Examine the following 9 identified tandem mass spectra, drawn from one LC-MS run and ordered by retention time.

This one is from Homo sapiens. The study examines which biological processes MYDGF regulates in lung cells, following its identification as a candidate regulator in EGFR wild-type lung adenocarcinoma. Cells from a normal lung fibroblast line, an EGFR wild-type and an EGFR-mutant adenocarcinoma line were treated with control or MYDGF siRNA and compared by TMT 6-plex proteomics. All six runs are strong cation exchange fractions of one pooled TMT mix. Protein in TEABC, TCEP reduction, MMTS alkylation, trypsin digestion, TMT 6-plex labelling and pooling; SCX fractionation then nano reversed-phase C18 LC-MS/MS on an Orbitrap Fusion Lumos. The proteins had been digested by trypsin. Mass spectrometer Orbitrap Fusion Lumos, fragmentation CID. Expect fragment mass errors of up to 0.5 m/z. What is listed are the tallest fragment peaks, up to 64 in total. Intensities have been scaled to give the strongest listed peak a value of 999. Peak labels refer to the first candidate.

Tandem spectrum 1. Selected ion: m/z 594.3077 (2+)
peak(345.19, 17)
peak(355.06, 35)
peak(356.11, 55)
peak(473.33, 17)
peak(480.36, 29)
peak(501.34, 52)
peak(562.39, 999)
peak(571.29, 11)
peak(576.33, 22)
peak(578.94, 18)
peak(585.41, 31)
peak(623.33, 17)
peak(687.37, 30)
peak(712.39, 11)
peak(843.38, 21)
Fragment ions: 345.19 (b1), 473.33 (a3), 501.34 (b3), 585.41 (prec-H2O(2+)), 687.37 (y7), 712.39 (b6), 843.38 (y9)
Candidate sequences:
1. (+229.16)-DGVPGGPGM(+15.99)R (fairly confident, 90%)
Error: +3.4 ppm | Backbone bonds with an ion: 3 of 9 | Taxon: Homo sapiens

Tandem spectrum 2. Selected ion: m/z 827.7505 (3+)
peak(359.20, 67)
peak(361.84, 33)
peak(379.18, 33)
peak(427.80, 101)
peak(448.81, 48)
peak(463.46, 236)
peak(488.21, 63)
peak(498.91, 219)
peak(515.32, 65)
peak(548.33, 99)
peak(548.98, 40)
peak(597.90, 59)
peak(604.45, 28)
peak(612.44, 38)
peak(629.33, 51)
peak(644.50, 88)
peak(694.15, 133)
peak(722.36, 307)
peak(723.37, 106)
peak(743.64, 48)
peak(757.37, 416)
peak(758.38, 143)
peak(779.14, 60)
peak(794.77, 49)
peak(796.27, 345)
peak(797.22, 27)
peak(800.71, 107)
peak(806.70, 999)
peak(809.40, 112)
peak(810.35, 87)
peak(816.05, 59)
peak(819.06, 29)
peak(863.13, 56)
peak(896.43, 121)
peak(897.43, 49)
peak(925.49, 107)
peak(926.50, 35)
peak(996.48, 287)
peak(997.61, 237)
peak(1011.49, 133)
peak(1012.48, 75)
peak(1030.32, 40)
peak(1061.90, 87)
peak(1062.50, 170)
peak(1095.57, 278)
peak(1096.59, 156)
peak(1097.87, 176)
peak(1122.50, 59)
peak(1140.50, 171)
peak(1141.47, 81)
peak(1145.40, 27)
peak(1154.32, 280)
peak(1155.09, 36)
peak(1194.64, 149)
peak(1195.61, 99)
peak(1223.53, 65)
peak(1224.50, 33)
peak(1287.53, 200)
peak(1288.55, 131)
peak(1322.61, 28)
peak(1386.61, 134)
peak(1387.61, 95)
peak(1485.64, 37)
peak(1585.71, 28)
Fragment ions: 361.84 (y6(2+)), 379.18 (b5(2+)), 427.80 (b6(2+)), 448.81 (y8(2+)), 488.21 (y4), 498.91 (b8(2+)), 515.32 (b3), 548.33 (b9(2+)), 597.90 (b10(2+)), 629.33 (b4), 644.50 (y11(2+)), 694.15 (y12(2+)), 722.36 (y6), 723.37 (y6 isotope), 757.37 (b5), 758.38 (b5 isotope), 779.14 (y14(2+)), 809.40 (y7), 863.13 (y16(2+)), 896.43 (y8), 925.49 (b7), 926.50 (b7 isotope), 996.48 (b8), 1011.49 (y9), 1012.48 (y9 isotope), 1061.90 (y20(2+) or b18(2+)), 1095.57 (b9), 1096.59 (b9 isotope), 1097.87 (b19(2+)), 1122.50 (y10-H2O), 1140.50 (y10), 1141.47 (y10 isotope), 1154.32 (b20(2+)), 1194.64 (b10), 1195.61 (b10 isotope), 1287.53 (y11), 1288.55 (y11 isotope), 1386.61 (y12), 1387.61 (y12 isotope), 1485.64 (y13), 1585.71 (b13)
Candidate sequences:
1. (+229.16)-EGVNQPAAVVM(+15.99)EDSSPHEALR (confident, 99%)
Error: +5.2 ppm | Backbone bonds with an ion: 16 of 20 | Taxon: Homo sapiens

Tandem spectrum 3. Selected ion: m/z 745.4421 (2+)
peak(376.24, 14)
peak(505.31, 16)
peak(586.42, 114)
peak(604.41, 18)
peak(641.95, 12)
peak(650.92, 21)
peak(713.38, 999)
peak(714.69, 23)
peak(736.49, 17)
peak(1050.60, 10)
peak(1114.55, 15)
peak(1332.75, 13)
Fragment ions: 376.24 (y1), 505.31 (y2), 586.42 (y6(2+) or y3-H2O), 604.41 (y3), 650.92 (y7(2+)), 1114.55 (b7)
Candidate sequences:
1. (+42.01)-M(+15.99)EPLK(+229.16)VEK(+229.16) (fairly confident, 90%)
Error: +4.6 ppm | Backbone bonds with an ion: 4 of 7 | Taxon: Homo sapiens

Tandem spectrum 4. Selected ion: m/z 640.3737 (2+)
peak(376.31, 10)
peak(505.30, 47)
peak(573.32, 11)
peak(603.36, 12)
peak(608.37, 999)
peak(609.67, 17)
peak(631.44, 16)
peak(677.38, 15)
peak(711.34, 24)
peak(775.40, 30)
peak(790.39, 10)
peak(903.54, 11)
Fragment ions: 376.31 (y1), 505.30 (y2), 775.40 (b5)
Candidate sequences:
1. (+229.16)-M(+15.99)LLGDEK(+229.16) (fairly confident, 90%)
Error: +5.4 ppm | Backbone bonds with an ion: 2 of 6 | Taxon: Homo sapiens

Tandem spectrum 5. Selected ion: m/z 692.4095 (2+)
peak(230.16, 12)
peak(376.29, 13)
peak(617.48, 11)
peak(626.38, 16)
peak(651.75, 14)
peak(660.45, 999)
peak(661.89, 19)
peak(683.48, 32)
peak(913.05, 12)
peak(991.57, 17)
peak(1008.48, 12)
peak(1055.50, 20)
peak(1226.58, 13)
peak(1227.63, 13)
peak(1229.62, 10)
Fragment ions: 376.29 (y1), 617.48 (y3), 683.48 (prec-H2O(2+)), 1008.48 (b6), 1055.50 (y6)
Candidate sequences:
1. (+229.16)-VYQM(+15.99)LQK(+229.16) (fairly confident, 90%)
Error: +3.4 ppm | Backbone bonds with an ion: 3 of 6 | Taxon: Homo sapiens

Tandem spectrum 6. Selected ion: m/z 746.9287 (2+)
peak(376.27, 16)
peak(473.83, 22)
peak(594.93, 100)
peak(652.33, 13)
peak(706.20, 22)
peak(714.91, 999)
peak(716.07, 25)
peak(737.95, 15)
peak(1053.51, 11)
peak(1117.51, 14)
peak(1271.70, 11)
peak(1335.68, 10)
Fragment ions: 376.27 (y1), 473.83 (y4(2+)), 594.93 (y6(2+)), 1117.51 (b7)
Candidate sequences:
1. (+42.01)-M(+15.99)DLENK(+229.16)VK(+229.16) (fairly confident, 90%)
Error: +3.7 ppm | Backbone bonds with an ion: 3 of 7 | Taxon: Homo sapiens

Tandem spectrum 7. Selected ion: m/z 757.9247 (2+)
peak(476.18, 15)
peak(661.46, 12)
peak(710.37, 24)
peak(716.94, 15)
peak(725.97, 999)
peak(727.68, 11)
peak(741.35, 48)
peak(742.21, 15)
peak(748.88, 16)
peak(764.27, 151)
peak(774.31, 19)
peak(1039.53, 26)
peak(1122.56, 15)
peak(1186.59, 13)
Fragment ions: 476.18 (y4), 741.35 (y7), 742.21 (y7 isotope), 1039.53 (b8)
Candidate sequences:
1. (+229.16)-VGQM(+15.99)LPPAPGFR (fairly confident, 90%)
Error: +4.6 ppm | Backbone bonds with an ion: 2 of 11 | Taxon: Homo sapiens

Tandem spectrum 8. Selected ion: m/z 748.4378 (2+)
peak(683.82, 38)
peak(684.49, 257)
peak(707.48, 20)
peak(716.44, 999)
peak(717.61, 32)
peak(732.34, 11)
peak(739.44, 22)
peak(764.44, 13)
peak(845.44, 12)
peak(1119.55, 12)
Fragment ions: 732.34 (b4), 739.44 (prec-H2O(2+)), 845.44 (b5)
Candidate sequences:
1. (+229.16)-M(+15.99)ILEIM(+15.99)QK(+229.16) (fairly confident, 90%)
Error: +3.7 ppm | Backbone bonds with an ion: 2 of 7 | Taxon: Homo sapiens

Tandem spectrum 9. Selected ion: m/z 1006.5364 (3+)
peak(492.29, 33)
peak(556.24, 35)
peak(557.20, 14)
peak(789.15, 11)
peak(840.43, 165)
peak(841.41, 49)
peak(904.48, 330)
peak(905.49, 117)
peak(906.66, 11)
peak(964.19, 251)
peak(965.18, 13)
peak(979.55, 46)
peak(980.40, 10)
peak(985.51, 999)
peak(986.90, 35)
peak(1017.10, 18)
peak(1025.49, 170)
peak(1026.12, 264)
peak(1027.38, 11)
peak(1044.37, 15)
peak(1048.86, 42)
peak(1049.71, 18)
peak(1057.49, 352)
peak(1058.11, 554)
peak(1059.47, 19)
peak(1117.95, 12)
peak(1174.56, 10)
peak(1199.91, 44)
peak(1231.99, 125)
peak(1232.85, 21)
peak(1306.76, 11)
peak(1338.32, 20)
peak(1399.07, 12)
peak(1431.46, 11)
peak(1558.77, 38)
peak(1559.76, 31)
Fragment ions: 556.24 (y4), 557.20 (y4 isotope), 904.48 (b6), 905.49 (b6 isotope), 985.51 (y8-NH3), 1057.49 (y18(2+)), 1231.99 (b20(2+)), 1558.77 (y13-H2O)
Candidate sequences:
1. (+229.16)-IM(+15.99)SIVDPNRLGVVTFQAFIDFM(+15.99)SR (fairly confident, 90%)
Error: +5.2 ppm | Backbone bonds with an ion: 2 of 23 | Taxon: Homo sapiens